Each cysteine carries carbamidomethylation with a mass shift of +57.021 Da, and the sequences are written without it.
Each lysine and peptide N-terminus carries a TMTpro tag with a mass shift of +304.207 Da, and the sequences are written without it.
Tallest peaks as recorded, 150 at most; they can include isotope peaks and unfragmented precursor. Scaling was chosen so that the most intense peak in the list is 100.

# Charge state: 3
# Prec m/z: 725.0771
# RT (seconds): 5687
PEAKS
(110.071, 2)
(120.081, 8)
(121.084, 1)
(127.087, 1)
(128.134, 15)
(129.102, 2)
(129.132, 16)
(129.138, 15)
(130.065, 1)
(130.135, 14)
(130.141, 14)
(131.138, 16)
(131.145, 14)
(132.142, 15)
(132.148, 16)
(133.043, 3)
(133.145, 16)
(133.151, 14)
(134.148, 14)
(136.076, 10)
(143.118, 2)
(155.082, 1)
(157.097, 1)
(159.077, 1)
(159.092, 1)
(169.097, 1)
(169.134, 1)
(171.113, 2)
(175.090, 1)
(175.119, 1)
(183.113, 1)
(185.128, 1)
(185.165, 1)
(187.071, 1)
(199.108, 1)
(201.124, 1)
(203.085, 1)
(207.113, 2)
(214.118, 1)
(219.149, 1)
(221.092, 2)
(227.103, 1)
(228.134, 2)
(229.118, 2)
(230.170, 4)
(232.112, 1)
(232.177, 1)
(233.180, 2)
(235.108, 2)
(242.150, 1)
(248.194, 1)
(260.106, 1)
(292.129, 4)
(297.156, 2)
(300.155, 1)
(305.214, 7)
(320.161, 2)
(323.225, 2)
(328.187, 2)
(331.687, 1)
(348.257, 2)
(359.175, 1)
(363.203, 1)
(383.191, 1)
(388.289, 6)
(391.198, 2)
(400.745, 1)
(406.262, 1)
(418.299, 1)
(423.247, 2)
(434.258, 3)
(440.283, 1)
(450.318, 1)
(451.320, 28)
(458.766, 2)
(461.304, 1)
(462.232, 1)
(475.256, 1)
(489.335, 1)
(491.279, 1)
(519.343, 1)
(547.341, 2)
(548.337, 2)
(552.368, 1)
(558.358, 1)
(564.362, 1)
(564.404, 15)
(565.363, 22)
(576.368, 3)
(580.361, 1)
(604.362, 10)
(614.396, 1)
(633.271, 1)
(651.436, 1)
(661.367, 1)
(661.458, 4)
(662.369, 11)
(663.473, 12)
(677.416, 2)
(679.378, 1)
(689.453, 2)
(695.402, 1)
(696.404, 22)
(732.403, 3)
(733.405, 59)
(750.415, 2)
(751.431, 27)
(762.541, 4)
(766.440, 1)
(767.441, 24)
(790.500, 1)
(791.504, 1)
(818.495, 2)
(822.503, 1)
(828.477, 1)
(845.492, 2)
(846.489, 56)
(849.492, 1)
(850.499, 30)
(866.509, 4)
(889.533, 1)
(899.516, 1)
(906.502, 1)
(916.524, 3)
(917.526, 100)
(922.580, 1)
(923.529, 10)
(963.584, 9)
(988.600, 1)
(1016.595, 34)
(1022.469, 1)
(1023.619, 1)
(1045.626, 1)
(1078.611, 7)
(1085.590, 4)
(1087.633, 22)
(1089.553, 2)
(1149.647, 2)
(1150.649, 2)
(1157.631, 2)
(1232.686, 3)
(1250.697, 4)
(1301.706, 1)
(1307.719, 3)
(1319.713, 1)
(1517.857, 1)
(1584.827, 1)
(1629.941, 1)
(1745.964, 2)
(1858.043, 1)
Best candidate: EIDALAVAYGVAMNK
Estimated probability: 99%
Also possible: -
Modified residues: only the fixed ones; Molecular formula: C85[13C]14H163N19[15N]4O28S; Monoisotopic mass: 2172.2110 Da; Mass error: -0.7 ppm; Matched intensity: 74%; Bonds covered: 14 of 14; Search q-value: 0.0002; Protein's organism: Rattus norvegicus; Precursor neutral mass: 2172.209 Da; Residues whose order the peaks leave open: none
Peak labels: b6 at 917.526, b4 at 733.405, b5 at 846.489, b7 at 1016.595, y1 at 451.320, y4 at 767.441, y2 at 565.363, b8 at 1087.633, y3 at 696.404, reporter at 131.138, reporter at 129.132, reporter at 132.148, reporter at 133.145, reporter at 128.134, reporter at 129.138, reporter at 132.142, reporter at 130.141, reporter at 130.135, reporter at 133.151, reporter at 131.145, reporter at 134.148, b3 at 662.369, imm(Y) at 136.076, y6 at 923.529, whole tag at 305.214, y5 at 866.509, b9 at 1250.697, internal AYG at 292.129, b1 at 434.258, b9-H2O at 1232.686, b10 at 1307.719, internal AV at 171.113, y2-NH3 at 548.337, internal AV-CO at 143.118, y4-NH3 at 750.415, y8 at 1157.631, internal ID at 229.118, internal GV-CO at 129.102, internal AY at 235.108, internal GVA at 228.134, internal AY-CO at 207.113, internal YG at 221.092, internal YGV at 320.161, a5 at 818.495, internal VAYG at 391.198, b2 at 547.341, y3-NH3 at 679.378, a7 at 988.600, internal AVA at 242.150, b6-H2O at 899.516, y6-NH3 at 906.502, internal AM-CO at 175.090, internal IDA at 300.155, internal GV at 157.097, a6 at 889.533, internal GVAM at 359.175, b5-H2O at 828.477, internal DA at 187.071, internal ID-CO at 201.124, internal AL at 185.128, internal DA-CO at 159.077, a1 at 406.262, internal AM at 203.085, a2 at 519.343

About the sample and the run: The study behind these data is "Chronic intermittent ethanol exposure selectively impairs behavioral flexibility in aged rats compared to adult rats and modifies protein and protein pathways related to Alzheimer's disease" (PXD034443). Taxonomy: Rattus norvegicus. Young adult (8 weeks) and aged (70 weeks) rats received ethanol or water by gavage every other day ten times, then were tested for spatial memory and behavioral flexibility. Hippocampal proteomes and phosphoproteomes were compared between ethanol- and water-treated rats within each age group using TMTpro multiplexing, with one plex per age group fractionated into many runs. Recorded for this sample: material: hippocampus; time: aged (70 weeks old at start); tmt mix: ethanol gavage and water gavage rats; fraction: 9. The digest was prepared with trypsin. MS used: Q Exactive HF.